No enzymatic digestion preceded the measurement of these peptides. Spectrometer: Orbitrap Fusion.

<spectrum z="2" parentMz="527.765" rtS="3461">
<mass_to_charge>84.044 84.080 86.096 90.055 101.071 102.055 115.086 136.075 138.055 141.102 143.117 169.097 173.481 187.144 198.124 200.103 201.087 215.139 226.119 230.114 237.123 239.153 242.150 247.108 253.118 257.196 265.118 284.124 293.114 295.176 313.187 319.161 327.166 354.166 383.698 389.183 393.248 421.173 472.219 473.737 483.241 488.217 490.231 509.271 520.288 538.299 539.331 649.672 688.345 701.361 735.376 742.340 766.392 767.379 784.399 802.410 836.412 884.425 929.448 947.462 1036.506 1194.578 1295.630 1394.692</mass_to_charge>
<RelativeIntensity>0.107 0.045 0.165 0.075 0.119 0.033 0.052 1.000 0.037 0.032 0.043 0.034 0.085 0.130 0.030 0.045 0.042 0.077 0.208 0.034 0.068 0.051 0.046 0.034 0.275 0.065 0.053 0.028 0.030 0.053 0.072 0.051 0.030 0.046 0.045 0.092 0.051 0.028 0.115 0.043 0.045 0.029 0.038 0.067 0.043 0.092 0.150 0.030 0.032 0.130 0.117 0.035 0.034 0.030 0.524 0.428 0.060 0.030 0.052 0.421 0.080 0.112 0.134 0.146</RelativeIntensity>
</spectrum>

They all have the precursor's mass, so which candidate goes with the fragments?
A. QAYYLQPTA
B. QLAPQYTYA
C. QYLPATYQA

B, peptide QLAPQYTYA.

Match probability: 0.99
Assignments:
y1: 90.055
y2: 253.118
y3: 354.166
y6: 742.340
b2: 242.150
b3: 313.187
b5: 538.299
b6: 701.361
b7: 802.410
b3-H2O: 295.176
b5-H2O: 520.288
b7-H2O: 784.399
b8-H2O: 947.462
a1: 101.071
AP-CO internal: 141.102
AP internal: 169.097
PQ-CO internal: 198.124
PQ internal: 226.119
YT-CO internal: 237.123
YT-H2O internal: 247.108
YT internal: 265.118
PQY internal: 389.183
PQYT internal: 490.231
imm(Q-NH3): 84.044
imm(L/I): 86.096
imm(Y): 136.075